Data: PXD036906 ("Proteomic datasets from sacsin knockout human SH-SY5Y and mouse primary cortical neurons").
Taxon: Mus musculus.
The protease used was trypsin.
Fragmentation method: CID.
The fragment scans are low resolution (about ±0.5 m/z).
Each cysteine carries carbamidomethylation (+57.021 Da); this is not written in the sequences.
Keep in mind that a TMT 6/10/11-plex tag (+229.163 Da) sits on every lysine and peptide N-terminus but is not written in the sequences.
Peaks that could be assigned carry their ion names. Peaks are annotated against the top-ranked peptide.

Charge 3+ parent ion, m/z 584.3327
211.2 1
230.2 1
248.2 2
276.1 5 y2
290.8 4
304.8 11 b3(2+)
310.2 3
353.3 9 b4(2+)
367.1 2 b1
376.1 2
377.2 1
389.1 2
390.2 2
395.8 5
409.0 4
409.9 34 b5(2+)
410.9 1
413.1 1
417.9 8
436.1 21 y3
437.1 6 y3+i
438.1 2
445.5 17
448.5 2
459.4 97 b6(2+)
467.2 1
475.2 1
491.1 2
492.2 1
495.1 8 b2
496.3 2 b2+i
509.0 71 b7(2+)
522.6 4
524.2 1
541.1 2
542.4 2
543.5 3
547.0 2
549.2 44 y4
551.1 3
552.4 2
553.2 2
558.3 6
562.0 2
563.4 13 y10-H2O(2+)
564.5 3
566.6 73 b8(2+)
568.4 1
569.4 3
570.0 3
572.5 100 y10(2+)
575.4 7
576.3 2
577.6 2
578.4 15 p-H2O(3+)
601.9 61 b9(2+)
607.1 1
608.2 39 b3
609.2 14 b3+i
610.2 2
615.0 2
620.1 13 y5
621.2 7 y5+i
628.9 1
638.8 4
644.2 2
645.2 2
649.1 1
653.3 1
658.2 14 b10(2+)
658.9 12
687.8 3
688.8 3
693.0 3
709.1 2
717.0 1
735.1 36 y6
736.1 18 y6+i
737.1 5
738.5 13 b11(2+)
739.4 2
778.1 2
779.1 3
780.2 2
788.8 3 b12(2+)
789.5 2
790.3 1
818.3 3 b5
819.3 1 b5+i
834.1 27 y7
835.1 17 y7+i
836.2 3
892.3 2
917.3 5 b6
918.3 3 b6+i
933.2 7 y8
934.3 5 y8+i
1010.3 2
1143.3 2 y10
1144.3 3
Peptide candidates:
1) HQLPLVVDAICTR 99%
PTMs: only the fixed ones; Calculated monoisotopic mass: 1749.9763 Da; Error: +0.0 ppm; Bond coverage: 12 of 12; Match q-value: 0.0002; Taxon: Mus musculus; Neutral mass: 1749.976 Da